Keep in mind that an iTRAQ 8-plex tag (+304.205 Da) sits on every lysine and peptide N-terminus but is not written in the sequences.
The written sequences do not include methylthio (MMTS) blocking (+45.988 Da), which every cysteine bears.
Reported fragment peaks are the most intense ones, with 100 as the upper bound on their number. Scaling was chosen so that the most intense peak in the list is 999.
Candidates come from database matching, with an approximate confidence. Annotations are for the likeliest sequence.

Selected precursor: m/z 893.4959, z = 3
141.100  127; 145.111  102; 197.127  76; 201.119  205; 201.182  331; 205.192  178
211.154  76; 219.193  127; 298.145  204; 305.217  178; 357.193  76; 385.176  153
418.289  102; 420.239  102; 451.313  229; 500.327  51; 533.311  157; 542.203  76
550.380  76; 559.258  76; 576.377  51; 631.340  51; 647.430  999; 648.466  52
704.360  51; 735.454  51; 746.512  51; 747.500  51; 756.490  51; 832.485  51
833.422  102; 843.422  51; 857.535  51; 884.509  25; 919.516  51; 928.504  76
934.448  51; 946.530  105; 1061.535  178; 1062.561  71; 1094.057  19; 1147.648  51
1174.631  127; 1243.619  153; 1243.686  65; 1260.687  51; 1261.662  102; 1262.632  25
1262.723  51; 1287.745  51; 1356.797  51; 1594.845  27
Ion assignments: 451.313 [y1]; 550.380 [y2]; 647.430 [y3]; 746.512 [y4]; 418.289 [b1]; 533.311 [b2]; 833.422 [b5]; 946.530 [b6]; 1061.535 [b7]; 1174.631 [b8]; 1261.662 [b9]; 857.535 [y5-H2O]; 928.504 [b6-H2O]; 1243.619 [b9-H2O]
Peptide: LDGNELDLSLSDLNEVPVK (prob. 99%)
PTMs: only the fixed ones
Theoretical neutral mass: 2677.4635 Da
Mass error: +0.9 ppm
Explained intensity: 44%
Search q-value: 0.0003
From protein: Leucine-rich repeat-containing protein 59 (LRRC59, Q96AG4)
Residues the ladder does not order: G3-E5, L10-E15

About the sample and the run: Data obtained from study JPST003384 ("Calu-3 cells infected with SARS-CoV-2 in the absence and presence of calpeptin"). Origin (species): Homo sapiens. Sample conditions: strain: Calu-3; material: cells. Protein cleavage by trypsin. Acquired on TripleTOF 5600.